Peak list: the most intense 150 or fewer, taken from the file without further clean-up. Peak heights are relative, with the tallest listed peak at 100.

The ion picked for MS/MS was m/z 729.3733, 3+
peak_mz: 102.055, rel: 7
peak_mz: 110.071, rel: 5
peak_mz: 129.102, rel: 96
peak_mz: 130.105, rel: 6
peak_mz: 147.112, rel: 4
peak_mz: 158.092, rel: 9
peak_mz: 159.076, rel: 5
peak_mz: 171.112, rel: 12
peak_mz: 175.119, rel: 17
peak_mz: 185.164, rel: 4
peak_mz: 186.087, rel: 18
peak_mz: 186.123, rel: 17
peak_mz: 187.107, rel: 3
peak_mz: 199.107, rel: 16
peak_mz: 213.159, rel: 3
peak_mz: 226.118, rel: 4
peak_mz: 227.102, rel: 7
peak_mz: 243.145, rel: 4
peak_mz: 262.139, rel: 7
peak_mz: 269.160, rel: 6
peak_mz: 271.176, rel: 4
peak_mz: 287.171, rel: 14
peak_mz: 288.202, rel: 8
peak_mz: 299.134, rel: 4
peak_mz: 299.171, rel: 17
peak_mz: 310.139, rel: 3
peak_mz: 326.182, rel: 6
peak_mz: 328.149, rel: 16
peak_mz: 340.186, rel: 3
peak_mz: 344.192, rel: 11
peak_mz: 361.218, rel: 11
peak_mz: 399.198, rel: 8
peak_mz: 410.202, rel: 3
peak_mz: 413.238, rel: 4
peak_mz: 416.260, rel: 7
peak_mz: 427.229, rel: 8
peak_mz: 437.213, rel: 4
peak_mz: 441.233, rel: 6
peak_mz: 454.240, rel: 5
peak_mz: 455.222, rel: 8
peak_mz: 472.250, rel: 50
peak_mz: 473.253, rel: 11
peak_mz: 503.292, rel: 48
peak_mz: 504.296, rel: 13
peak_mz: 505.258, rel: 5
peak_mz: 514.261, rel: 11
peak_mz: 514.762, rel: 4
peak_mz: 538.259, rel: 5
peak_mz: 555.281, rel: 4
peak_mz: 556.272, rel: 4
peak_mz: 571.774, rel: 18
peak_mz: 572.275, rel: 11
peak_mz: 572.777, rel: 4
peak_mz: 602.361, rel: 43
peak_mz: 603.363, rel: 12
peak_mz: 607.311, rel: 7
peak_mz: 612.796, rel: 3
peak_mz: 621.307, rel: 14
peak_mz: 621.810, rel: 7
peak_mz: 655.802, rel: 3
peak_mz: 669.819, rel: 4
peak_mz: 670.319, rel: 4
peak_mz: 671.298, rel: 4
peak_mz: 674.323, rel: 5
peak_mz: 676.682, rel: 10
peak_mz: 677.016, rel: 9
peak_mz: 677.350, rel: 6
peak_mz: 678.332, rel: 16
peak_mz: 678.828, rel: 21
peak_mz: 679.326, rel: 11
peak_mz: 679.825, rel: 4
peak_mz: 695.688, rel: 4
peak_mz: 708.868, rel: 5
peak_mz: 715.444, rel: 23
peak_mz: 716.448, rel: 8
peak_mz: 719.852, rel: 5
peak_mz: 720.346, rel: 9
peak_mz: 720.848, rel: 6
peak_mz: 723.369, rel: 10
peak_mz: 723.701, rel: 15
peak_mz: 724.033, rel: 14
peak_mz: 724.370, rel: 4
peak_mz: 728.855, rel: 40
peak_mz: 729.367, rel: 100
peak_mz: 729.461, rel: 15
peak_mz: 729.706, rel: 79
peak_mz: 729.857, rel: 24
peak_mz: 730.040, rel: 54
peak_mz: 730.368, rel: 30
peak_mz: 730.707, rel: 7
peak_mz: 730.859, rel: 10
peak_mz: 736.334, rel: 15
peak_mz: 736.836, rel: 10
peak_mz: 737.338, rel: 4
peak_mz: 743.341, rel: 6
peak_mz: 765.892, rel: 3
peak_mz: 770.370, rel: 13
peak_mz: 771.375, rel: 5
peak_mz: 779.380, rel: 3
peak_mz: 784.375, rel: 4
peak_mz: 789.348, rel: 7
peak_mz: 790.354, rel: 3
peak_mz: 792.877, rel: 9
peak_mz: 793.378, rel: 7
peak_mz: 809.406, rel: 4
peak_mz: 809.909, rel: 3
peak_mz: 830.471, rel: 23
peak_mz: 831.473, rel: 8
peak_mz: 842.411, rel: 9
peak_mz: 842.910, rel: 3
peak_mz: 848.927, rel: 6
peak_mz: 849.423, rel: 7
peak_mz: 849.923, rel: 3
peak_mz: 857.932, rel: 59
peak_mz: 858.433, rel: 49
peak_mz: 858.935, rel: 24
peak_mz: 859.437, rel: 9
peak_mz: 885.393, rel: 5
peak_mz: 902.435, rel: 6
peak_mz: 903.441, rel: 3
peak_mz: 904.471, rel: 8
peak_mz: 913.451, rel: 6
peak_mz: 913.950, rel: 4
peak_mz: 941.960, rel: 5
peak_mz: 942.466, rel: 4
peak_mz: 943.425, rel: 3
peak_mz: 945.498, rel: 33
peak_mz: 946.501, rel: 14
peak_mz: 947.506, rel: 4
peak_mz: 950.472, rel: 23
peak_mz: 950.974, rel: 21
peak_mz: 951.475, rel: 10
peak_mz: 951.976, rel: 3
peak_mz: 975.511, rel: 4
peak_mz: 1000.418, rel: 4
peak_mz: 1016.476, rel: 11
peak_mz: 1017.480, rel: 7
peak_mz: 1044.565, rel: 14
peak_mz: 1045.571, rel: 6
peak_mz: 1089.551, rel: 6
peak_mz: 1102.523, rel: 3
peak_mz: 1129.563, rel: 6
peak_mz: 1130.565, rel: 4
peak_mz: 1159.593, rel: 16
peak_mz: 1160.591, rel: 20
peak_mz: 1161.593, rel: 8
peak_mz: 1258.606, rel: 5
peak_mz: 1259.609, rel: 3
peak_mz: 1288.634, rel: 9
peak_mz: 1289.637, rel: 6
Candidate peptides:
1. TGKGQPSNKEDVDDLVSQLR	0.99
PTMs: none; Formula: C90H152N28O35; Calculated monoisotopic mass: 2185.0975 Da; Precursor error: +0.3 ppm; Matched intensity: 73%; Bond coverage: 19 of 19; Neutral mass: 2185.098 Da; Stretches of unproven order: none
Matched peaks: 102.06 (Imm-E), 158.09 (y1-NH3), 159.08 (b2), 175.12 (y1), 185.16 (internal LV-CO), 186.09 (internal GQ), 186.12 (internal GK), 187.11 (internal VS), 213.16 (internal LV), 226.12 (internal QP), 243.15 (y4-H2O 2+), 269.16 (b3-H2O), 271.18 (y2-NH3), 287.17 (b3), 288.20 (y2), 299.13 (internal PSN), 326.18 (b4-H2O), 344.19 (b4), 416.26 (y3), 427.23 (internal PSNK), 454.24 (b5-H2O), 455.22 (b5-NH3), 472.25 (b5), 473.25 (b5 13C), 503.29 (y4), 504.30 (y4 13C), 505.26 (b10-H2O 2+), 514.26 (b10 2+), 514.76 (b10 2+ 13C), 556.27 (internal PSNKE), 571.77 (b11 2+), 572.28 (b11 2+ 13C), 572.78 (b11 2+ 13C2), 602.36 (y5), 603.36 (y5 13C), 612.80 (b12-NH3 2+), 621.31 (b12 2+), 621.81 (b12 2+ 13C), 669.82 (b13-H2O 2+), 670.32 (b13-H2O 2+ 13C), 671.30 (internal PSNKED), 676.68 (y18 3+), 677.02 (y18 3+ 13C), 677.35 (y18 3+ 13C2), 678.83 (b13 2+), 679.33 (b13 2+ 13C), 679.83 (b13 2+ 13C2), 695.69 (y19 3+), 708.87 (y12 2+), 715.44 (y6), 716.45 (y6 13C), 723.37 (p-H2O 3+), 723.70 (p-NH3 3+), 724.03 (p-NH3 3+ 13C), 724.37 (p-NH3 3+ 13C2), 729.37 (p 3+), 729.71 (p 3+ 13C), 730.04 (p 3+ 13C2), 730.37 (p 3+ 13C3), 736.33 (b14 2+), 736.84 (b14 2+ 13C), 737.34 (b14 2+ 13C2), 765.89 (y13 2+), 770.37 (b8), 771.38 (b8 13C), 792.88 (b15 2+), 793.38 (b15 2+ 13C), 809.41 (y14 2+), 809.91 (y14 2+ 13C), 830.47 (y7), 831.47 (y7 13C), 842.41 (b16 2+), 842.91 (b16 2+ 13C), 848.93 (y15-H2O 2+), 849.42 (y15-NH3 2+), 849.92 (y15-NH3 2+ 13C), 857.93 (y15 2+), 858.43 (y15 2+ 13C), 858.94 (y15 2+ 13C2), 859.44 (y15 2+ 13C3), 913.45 (y16-NH3 2+), 913.95 (y16-NH3 2+ 13C), 941.96 (y17-NH3 2+), 942.47 (y17-NH3 2+ 13C), 945.50 (y8), 946.50 (y8 13C), 947.51 (y8 13C2), 950.47 (y17 2+), 950.97 (y17 2+ 13C), 951.48 (y17 2+ 13C2), 951.98 (y17 2+ 13C3), 1044.57 (y9), 1045.57 (y9 13C), 1159.59 (y10), 1160.59 (y10 13C), 1161.59 (y10 13C2), 1288.63 (y11), 1289.64 (y11 13C)

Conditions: This sample is of Homo sapiens origin. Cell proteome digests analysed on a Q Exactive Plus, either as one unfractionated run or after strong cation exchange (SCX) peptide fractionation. Recorded for this sample: method: strong cation exchange fractionation; extract: strong cation exchange peptide fraction; fraction: SCX fraction 5. Enzymatic digestion was performed using trypsin. Fragmentation = HCD.